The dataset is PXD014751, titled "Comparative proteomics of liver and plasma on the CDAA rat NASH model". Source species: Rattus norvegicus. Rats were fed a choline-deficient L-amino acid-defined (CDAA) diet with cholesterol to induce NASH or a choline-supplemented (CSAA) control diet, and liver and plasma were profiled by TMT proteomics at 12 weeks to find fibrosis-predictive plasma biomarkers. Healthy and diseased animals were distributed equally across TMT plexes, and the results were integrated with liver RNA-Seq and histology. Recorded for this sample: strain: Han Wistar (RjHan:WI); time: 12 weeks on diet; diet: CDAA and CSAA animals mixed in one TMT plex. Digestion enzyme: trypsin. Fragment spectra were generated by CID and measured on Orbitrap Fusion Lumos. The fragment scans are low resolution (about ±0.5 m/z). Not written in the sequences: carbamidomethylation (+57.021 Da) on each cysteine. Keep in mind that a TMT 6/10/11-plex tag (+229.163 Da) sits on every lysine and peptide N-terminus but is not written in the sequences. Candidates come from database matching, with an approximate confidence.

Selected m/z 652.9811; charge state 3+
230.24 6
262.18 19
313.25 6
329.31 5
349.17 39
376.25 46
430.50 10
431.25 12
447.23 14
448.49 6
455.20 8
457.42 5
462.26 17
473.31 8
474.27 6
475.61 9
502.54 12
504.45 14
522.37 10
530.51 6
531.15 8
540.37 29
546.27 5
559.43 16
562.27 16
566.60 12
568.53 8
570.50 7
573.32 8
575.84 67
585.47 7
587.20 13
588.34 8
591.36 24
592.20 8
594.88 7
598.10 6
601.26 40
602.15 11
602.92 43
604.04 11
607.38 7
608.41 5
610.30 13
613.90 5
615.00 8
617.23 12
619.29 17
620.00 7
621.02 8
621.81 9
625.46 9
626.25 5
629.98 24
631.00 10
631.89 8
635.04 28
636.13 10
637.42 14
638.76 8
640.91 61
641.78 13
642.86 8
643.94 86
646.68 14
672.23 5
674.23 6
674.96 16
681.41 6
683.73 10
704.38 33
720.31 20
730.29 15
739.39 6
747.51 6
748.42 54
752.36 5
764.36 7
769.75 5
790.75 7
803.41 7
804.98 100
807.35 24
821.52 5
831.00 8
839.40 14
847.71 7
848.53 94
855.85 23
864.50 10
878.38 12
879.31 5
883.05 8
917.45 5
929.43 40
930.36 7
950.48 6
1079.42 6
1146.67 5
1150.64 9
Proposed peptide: VSGGSFGEEASEEISSR, 99%
Modified residues: only the fixed ones
Formula: C78[13C]4H130N21[15N]O33
Share of listed intensity explained: 42%
Cleavages seen: 13 of 16
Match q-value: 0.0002
Protein match: Seminal vesicle secretory protein 4 (Svs4, P02783)
Taxon: Rattus norvegicus
Neutral mass: 1955.921 Da
Residues whose order the peaks leave open: S2-G3, G4-S5, S16-R17
Fragment matches:
262.18,y_2
349.17,y_3
462.26,y_4
591.36,y_5
720.31,y_6
807.35,y_7
878.38,y_8
504.45,y_9^2
329.31,b_1
473.31,b_3
617.23,b_5
764.36,b_6
821.52,b_7
950.48,b_8
1079.42,b_9
540.37,b_9^2
1150.64,b_10
575.84,b_10^2
619.29,b_11^2
683.73,b_12^2
748.42,b_13^2
804.98,b_14^2
848.53,b_15^2
573.32,y_5-H2O
803.41,b_7-H2O
610.30,b_11-H2O^2
674.96,b_12-H2O^2
839.40,b_15-H2O^2
592.20,y_5+i
879.31,y_8+i